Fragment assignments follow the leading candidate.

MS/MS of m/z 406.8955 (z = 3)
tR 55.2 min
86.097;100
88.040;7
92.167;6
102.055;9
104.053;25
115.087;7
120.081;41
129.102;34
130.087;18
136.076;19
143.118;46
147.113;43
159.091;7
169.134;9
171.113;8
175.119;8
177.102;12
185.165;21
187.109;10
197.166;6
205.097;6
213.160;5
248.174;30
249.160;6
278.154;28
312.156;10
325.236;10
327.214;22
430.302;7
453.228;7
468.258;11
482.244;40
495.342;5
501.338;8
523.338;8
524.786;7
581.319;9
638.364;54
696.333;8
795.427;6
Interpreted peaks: {"y1 +K": 147.113, "y2 +M": 278.154, "y4 +GF": 482.244, "y5 +V": 581.319, "y6 +D": 696.333, "y9²⁺ +RPV": 524.786, "b2 +GL": 171.113, "b3 +R": 327.214, "b5 +PV": 523.338, "b6 +D": 638.364, "y1-H2O": 129.102, "y1-NH3": 130.087, "a2": 143.118, "a5": 495.342, "int(GF-CO)": 177.102, "int(GF)": 205.097, "int(PVD)": 312.156, "int(RPVD)": 468.258, "L/I immonium": 86.097, "D immonium": 88.040, "M immonium": 104.053, "F immonium": 120.081}
Rank 1: GLRPVDVGFMK - very strong
PTMs: none | Elemental formula: C55H91N15O14S | Calculated monoisotopic mass: 1217.6591 Da | Backbone bonds with an ion: 7 of 10 | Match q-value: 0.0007 | Measured neutral mass: 1217.665 Da | Order not shown by the fragments: G1-L2, P4-V5, G8-F9

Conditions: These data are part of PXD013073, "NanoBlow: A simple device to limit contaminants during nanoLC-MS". The sample was prepared from Mus musculus. Conditions of this sample: material: brain tryptic digest; dose: 100 ng peptide injected. For digestion, trypsin was used. For these measurements the instrument was Q Exactive and fragmentation was done by HCD.